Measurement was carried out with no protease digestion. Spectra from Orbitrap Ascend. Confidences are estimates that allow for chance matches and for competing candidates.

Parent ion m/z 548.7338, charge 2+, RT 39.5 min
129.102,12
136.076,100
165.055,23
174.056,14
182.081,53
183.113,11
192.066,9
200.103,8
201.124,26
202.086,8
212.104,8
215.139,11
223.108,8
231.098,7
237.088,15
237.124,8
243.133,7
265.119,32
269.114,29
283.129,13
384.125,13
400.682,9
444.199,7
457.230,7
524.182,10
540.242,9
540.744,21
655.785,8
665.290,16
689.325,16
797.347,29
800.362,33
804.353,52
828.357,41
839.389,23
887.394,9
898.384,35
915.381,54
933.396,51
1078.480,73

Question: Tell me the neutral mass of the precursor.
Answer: First m/z − 1.00728, then × 2: 1095.453 Da.

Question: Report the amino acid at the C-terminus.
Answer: It is tyrosine (Y).

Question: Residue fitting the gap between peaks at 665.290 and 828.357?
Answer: The interval measures 163.067 and matches tyrosine (Y), residue mass 163.063.

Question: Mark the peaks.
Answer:
| m/z | ion |
|---|---|
| 136.076 | imm. Y |
| 182.081 | y1 |
| 265.119 | a2 |
| 269.114 | y2 |
| 665.290 | b5 |
| 689.325 | y5 |
| 800.362 | a6 |
| 804.353 | y6 |
| 828.357 | b6 |
| 887.394 | a7 |
| 915.381 | b7 |
| 933.396 | y7 |

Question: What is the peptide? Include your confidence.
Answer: YEDRTYSY, 0.99

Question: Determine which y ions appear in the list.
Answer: y1, y2, y5, y6 and y7.

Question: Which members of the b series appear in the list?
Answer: b5, b6 and b7.

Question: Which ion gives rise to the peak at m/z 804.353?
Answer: The peak at m/z 804.353 is assigned to y6, which represents the last 6 residues (DRTYSY), charge 1+.